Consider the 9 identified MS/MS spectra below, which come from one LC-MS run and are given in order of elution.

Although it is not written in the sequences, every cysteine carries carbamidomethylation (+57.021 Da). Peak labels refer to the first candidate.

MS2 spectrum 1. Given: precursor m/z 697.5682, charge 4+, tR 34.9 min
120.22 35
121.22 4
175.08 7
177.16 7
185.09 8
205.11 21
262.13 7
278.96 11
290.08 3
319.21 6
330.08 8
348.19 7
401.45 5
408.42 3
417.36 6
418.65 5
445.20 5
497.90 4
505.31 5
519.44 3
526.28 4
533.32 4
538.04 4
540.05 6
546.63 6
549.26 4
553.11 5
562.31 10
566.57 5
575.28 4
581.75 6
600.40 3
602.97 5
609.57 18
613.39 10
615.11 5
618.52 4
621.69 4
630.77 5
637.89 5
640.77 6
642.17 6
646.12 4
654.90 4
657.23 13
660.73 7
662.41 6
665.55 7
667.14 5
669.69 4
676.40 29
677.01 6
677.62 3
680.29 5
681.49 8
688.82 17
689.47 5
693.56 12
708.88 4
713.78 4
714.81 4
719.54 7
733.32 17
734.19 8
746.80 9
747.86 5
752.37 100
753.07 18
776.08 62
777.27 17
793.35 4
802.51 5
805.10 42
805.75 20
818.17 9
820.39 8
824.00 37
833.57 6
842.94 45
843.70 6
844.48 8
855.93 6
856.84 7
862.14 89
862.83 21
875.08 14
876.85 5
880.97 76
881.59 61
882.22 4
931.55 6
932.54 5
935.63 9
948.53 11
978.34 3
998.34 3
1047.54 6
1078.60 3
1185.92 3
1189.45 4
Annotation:
175.08: y1 +R
278.96: y5 2+
609.57: y14 2+
805.10: y19 2+
862.14: y21 2+ +GG
935.63: y22 2+ +F
733.32: y25 3+ +GNR
752.37: y26 3+ +G
824.00: y29 3+ +GSA
880.97: y32 3+ +GGG
205.11: b2 +FG
262.13: b3 +G
319.21: b4 +G
445.20: b6-H2O
177.16: a2
776.08: y27 3+ or y18 2+
805.75: b20-H2O 2+ or b20-NH3 2+
842.94: b21 2+ or y30 3+
862.83: b22-NH3 2+ or b22-H2O 2+
120.22: imm(F)
Suggested sequence: FGGGGSAGGNRFGGGGGGYGGGGGGGFDRGPAR
Posterior probability: 99%
Next best: none close
Mods: none; Precursor error: +1.1 ppm; Bond coverage: 12 of 32; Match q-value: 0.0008; Neutral mass: 2786.244 Da; Order taken from the database: G5-A7, G9-R11, G15-Y19, G20-D28, R29-A32

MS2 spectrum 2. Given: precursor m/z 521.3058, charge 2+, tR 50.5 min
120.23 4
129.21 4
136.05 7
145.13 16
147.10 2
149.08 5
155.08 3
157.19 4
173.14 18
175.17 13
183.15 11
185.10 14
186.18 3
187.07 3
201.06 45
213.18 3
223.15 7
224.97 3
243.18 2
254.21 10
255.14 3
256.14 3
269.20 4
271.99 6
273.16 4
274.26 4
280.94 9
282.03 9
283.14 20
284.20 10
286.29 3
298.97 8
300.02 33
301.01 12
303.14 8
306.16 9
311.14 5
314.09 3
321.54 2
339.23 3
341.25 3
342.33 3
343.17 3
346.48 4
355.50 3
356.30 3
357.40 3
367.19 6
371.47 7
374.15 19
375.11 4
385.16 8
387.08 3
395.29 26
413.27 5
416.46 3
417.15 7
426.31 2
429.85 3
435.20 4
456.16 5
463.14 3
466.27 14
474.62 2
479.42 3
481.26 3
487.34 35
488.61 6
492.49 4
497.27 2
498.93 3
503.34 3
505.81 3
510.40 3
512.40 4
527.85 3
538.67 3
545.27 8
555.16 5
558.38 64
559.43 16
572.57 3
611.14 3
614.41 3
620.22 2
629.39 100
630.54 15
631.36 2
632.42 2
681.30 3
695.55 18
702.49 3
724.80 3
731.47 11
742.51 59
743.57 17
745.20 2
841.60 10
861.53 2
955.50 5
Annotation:
175.17: y1 +R
303.14: y2 +Q
374.15: y3 +A
487.34: y4 +I
558.38: y5 +A
629.39: y6 +A
742.51: y7 +L
841.60: y8 +V
201.06: b2 +EA
300.02: b3 +V
413.27: b4 +L
183.15: b2-H2O
283.14: b3-NH3
395.29: b4-H2O
466.27: b5-H2O
173.14: a2
375.11: y3 13C
559.43: y5 13C
630.54: y6 13C
743.57: y7 13C
Suggested sequence: EAVLAAIAQR
Posterior probability: 99%
Next best: none close
Mods: none; Precursor error: -0.8 ppm; Bond coverage: 8 of 9; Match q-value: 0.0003; Neutral mass: 1040.597 Da; Order taken from the database: E1-A2

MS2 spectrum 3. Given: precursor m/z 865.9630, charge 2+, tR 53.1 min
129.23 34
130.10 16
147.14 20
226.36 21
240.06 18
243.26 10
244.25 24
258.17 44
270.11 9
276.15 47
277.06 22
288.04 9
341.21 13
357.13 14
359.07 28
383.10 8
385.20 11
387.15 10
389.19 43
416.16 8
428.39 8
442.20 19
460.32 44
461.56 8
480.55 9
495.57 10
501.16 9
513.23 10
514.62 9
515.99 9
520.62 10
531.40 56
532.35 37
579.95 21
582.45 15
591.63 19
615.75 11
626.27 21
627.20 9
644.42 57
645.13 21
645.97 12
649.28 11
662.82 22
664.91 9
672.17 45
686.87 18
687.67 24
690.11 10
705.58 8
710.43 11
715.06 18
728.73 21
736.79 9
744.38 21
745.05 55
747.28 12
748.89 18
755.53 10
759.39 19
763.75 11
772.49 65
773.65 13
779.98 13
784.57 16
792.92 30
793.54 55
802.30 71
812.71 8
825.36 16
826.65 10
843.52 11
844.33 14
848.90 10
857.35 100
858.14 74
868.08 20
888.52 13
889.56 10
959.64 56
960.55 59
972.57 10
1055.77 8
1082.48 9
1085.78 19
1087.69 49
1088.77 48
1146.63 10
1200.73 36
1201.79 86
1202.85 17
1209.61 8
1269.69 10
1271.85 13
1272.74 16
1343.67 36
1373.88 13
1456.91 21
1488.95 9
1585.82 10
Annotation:
147.14: y1 +K
276.15: y2 +E
389.19: y3 +L
531.40: y5 +AA
759.39: y7 +ID
888.52: y8 +E
959.64: y9 +A
480.55: y9 2+
1087.69: y10 +K
1200.73: y11 +L
1271.85: y12 +A
802.30: y15 2+ +DDT
244.25: b2 +KD
644.42: b6
772.49: b7 +K
843.52: b8 +A
972.57: b9 +E
1085.78: b10 +I
672.17: b13 2+ +DAA
129.23: y1-H2O
1585.82: y15-NH3
341.21: b3-H2O
442.20: b4-H2O
513.23: b5-H2O
755.53: b7-NH3
460.32: y4 or b4
857.35: precursor-H2O 2+
773.65: b7 13C
889.56: y8 13C
Suggested sequence: KDDTALKAEIDAALEK
Posterior probability: 99%
Next best: none close
Mods: none; Precursor error: +1.0 ppm; Bond coverage: 13 of 15; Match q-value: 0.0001; Neutral mass: 1729.911 Da; Order taken from the database: D3-T4

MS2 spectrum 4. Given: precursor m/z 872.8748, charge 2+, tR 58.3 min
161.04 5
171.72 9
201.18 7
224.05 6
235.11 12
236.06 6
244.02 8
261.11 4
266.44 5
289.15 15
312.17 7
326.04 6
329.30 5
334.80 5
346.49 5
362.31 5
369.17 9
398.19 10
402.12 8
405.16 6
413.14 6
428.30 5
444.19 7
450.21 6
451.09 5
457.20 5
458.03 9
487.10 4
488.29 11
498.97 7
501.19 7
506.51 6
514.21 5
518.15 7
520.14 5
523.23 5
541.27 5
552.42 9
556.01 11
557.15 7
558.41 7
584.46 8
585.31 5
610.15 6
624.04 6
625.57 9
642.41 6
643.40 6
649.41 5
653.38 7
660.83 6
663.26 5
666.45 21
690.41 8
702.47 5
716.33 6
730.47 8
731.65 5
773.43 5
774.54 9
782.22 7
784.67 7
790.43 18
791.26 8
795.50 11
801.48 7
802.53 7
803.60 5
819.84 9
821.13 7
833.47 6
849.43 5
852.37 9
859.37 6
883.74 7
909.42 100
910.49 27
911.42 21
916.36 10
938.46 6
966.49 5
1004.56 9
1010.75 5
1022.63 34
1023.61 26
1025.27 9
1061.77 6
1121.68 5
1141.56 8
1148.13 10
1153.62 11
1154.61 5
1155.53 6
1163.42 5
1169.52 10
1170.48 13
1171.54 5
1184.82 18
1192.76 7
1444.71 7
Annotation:
289.15: y2 +NR
666.45: y5 +DFD
795.50: y6 +E
852.37: y7 +G
909.42: y8 +G
1022.63: y9 +L
1169.52: y10 +F
1004.56: y9-H2O
457.20: b5-H2O
458.03: b5-NH3
558.41: b6-H2O
161.04: a2
910.49: y8 13C
1023.61: y9 13C
Suggested sequence: STNGDTFLGGEDFDNR
Posterior probability: 90%
Next best: none close
Mods: none; Precursor error: +0.8 ppm; Bond coverage: 7 of 15; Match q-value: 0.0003; Protein: Chaperone protein DnaK (dnaK, A9W6R7); Taxon: Methylorubrum extorquens; Neutral mass: 1743.735 Da; Order taken from the database: S1-T6, D12-D14, N15-R16

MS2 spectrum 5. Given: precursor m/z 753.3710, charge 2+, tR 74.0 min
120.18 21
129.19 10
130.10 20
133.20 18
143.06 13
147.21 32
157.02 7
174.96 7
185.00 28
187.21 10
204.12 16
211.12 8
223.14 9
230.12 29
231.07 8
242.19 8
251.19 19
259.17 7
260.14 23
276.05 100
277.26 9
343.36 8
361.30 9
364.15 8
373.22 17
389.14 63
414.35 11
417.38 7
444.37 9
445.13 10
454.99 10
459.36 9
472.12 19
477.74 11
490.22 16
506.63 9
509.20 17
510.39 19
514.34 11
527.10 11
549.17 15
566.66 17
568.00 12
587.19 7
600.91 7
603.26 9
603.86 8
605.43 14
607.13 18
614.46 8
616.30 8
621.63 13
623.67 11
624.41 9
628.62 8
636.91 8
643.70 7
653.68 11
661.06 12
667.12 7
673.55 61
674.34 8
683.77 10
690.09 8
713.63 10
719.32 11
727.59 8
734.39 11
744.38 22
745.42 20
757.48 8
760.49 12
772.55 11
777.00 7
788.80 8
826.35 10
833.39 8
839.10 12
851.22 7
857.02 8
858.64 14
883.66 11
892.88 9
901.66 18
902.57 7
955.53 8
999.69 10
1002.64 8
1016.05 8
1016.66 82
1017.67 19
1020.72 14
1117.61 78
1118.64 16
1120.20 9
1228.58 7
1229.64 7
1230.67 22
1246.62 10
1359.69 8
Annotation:
147.21: y1 +K
260.14: y2 +I
373.22: y3 +L
510.39: y4 +H
772.55: y6 +VY
901.66: y7 +E
1016.66: y8 +D
1117.61: y9 +T
1230.67: y10 +L
276.05: b2 +CD
389.14: b3 +L
490.22: b4 +T
605.43: b5 +D
734.39: b6 +E
833.39: b7 +V
1246.62: b10 +YHL
1359.69: b11 +I
129.19: y1-H2O
130.10: y1-NH3
242.19: y2-H2O
472.12: b4-H2O
587.19: b5-H2O
1228.58: b10-H2O
133.20: a1
361.30: a3
673.55: y5 or y11 2+
744.38: precursor-H2O 2+
902.57: y7 13C
1017.67: y8 13C
1118.64: y9 13C
Suggested sequence: CDLTDEVYHLIK
Posterior probability: 99%
Next best: none close
Mods: only the fixed ones; Precursor error: +2.8 ppm; Bond coverage: 10 of 11; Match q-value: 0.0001; Protein: Transcription termination/antitermination protein NusG (nusG, A0A1S1P0P0); Taxon: Methylorubrum extorquens; Neutral mass: 1504.727 Da; Order taken from the database: C1-D2

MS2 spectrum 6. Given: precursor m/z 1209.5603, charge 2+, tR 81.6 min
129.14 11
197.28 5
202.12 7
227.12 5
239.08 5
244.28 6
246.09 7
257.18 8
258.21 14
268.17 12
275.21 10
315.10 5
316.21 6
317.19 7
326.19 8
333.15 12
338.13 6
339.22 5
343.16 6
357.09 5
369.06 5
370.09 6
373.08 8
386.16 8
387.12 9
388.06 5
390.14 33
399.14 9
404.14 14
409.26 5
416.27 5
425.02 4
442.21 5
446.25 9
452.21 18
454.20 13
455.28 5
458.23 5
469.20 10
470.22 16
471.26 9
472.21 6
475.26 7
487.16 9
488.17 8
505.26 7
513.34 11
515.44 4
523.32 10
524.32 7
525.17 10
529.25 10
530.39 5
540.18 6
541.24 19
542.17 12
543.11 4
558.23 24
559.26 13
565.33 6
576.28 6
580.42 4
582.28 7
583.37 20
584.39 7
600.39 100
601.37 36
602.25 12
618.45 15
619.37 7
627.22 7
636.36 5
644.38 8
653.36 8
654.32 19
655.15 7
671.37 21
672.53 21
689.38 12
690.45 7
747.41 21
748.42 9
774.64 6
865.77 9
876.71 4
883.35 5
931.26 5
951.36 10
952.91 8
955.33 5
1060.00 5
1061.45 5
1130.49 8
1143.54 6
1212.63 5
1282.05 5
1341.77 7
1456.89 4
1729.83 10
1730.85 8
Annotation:
275.21: y2 +QK
390.14: y3 +D
600.39: y5 +PI
747.41: y6 +F
1212.63: y10
1729.83: y15
865.77: y15 2+
487.16: b5
618.45: b6 +M
689.38: b7 +A
129.14: y1-H2O
257.18: y2-H2O
582.28: y5-H2O
583.37: y5-NH3
268.17: b3-H2O
469.20: b5-H2O
470.22: b5-NH3
671.37: b7-H2O
1061.45: b10-NH3
258.21: a3 or y2-NH3
584.39: y5-NH3 13C
601.37: y5 13C
619.37: b6 13C
690.45: b7 13C
748.42: y6 13C
1730.85: y15 13C
Suggested sequence: ATISNMAPEYGATCGFFPIDQK
Posterior probability: 90%
Next best: none close
Mods: only the fixed ones; Precursor error: +1.2 ppm; Bond coverage: 8 of 21; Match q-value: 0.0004; Neutral mass: 2417.106 Da; Order taken from the database: A1-N5, P8-A12, T13-F16, P18-I19, Q21-K22

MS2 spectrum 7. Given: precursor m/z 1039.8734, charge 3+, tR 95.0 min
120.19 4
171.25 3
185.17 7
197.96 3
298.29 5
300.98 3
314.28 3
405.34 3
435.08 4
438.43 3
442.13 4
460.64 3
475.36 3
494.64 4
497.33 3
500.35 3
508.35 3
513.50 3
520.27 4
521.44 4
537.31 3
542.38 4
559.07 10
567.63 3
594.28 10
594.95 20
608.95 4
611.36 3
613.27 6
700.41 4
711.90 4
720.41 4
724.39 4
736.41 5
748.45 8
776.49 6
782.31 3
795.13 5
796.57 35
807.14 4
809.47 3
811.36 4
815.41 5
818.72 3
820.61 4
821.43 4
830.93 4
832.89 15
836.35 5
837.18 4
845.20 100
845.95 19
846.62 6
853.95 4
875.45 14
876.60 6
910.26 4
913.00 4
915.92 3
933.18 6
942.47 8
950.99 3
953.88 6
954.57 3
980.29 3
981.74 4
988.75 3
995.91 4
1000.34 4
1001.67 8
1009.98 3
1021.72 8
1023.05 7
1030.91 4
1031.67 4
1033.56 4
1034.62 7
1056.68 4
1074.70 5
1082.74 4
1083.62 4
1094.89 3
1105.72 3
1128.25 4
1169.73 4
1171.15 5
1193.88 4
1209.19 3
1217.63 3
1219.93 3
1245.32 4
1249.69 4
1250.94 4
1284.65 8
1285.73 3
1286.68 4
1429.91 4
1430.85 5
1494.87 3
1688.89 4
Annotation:
613.27: y5
700.41: y6 +S
942.47: y9 +GNA
1284.65: y12 +DNL
1494.87: y14 +PI
796.57: y15 2+ +P
1688.89: y16 +P
845.20: y16 2+
1001.67: y19 2+ +ALE
185.17: b2 +AL
776.49: b8
875.45: b9 +V
559.07: b11 2+ +IQ
594.28: b12 2+ +A
120.19: imm(F)
876.60: b9 13C
1285.73: y12 13C
Suggested sequence: ALGGYKDAVIQALEPPPIDNLGNASGFSFR
Posterior probability: 98%
Next best: none close
Mods: none; Precursor error: +1.7 ppm; Bond coverage: 12 of 29; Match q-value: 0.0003; Neutral mass: 3116.598 Da; Order taken from the database: A1-L2, G3-A8, I10-Q11, L13-E14, P17-I18, D19-L21, G22-A24, G26-R30

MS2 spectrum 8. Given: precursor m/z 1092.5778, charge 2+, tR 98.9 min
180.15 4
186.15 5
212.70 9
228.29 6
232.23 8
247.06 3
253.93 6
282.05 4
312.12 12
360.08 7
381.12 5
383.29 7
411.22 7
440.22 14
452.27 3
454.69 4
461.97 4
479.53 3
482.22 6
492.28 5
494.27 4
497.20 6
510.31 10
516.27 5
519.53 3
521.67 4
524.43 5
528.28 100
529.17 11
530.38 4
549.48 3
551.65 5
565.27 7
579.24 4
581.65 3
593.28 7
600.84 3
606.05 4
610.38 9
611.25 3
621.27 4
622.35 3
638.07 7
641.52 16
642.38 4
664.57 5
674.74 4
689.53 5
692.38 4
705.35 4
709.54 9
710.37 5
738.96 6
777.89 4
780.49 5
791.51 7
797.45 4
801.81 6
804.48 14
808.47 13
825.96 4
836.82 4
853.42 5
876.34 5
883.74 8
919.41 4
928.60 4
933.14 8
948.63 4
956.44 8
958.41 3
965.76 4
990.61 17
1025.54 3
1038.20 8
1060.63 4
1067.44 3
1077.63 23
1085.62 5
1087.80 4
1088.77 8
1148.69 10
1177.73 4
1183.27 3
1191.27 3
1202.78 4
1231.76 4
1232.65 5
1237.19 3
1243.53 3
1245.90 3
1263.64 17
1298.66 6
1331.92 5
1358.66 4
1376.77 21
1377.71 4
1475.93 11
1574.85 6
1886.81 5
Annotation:
232.23: y2 +GR
528.28: y5 +PAQ
641.52: y6 +L
804.48: y7 +Y
990.61: y8 +W
1077.63: y9 +S
1148.69: y10 +A
1263.64: y11 +D
1376.77: y12 +L
1475.93: y13 +V
1574.85: y14 +V
228.29: b2 +LN
610.38: b6
709.54: b7 +V
808.47: b8 +V
510.31: y5-H2O
1060.63: y9-NH3
494.27: b5-NH3
593.28: b6-NH3
692.38: b7-NH3
791.51: b8-NH3
1177.73: b12-NH3
780.49: a8
529.17: y5 13C
611.25: b6 13C
642.38: y6 13C
710.37: b7 13C
1377.71: y12 13C
Suggested sequence: LNAPDVVVLDASWYLPAQGR
Posterior probability: 99%
Next best: none close
Mods: none; Precursor error: +1.6 ppm; Bond coverage: 12 of 19; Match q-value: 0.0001; Protein: 3-mercaptopyruvate sulfurtransferase (sseA, A0A2N9ARF7); Taxon: Methylorubrum extorquens; Neutral mass: 2183.141 Da; Order taken from the database: L1-N2, A3-V6, P16-Q18, G19-R20

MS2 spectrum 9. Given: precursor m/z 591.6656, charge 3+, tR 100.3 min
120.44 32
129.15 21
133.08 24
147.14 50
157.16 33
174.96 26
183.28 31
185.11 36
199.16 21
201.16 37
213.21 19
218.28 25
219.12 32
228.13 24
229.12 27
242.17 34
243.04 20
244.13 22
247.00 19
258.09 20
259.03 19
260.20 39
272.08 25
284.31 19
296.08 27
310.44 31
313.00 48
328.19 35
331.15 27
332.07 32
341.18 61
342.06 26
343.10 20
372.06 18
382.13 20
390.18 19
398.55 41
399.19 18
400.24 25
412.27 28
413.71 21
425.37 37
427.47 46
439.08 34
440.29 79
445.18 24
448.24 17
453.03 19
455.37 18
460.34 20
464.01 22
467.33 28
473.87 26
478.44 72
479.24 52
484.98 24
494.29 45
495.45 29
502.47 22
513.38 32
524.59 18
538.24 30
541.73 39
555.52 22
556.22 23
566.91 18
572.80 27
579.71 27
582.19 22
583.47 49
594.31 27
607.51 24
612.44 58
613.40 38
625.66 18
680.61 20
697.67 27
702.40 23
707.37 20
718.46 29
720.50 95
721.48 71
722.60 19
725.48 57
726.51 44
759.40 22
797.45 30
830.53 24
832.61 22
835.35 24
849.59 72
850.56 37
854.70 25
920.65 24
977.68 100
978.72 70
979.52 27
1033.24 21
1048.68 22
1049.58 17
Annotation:
147.14: y1 +K
260.20: y2 +L
331.15: y3 +A
478.44: y4 +F
720.50: y6 +EI
849.59: y7 +E
920.65: y8 +A
977.68: y9 +G
1048.68: y10 +A
157.16: b2 +VG
228.13: b3 +A
341.18: b4 +L
440.29: b5 +V
612.44: b7 +GD
725.48: b8 +L
427.47: b10 2+ +AG
242.17: y2-H2O
460.34: y4-H2O
594.31: b7-H2O
129.15: a2 or y1-H2O
850.56: y7 13C
978.72: y9 13C
1049.58: y10 13C
Suggested sequence: VGALVGDLAGAEEIFALK
Posterior probability: 99%
Next best: none close
Mods: none; Precursor error: +1.7 ppm; Bond coverage: 14 of 17; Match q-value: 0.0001; Neutral mass: 1771.975 Da; Order taken from the database: V1-G2, G6-D7, E13-I14

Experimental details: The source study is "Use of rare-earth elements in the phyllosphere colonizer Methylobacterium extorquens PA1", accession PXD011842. The material is from Methylorubrum extorquens PA1. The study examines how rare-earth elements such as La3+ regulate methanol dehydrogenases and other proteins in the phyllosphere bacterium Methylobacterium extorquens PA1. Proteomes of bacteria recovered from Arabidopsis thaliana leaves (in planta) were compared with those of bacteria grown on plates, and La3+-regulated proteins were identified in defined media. The sample: strain: PA1; material: bacterial cells. Cleaved with trypsin. MS instrument: Orbitrap Fusion | fragmentation: HCD. Fragments were measured at unit resolution, so match them within 0.5 m/z.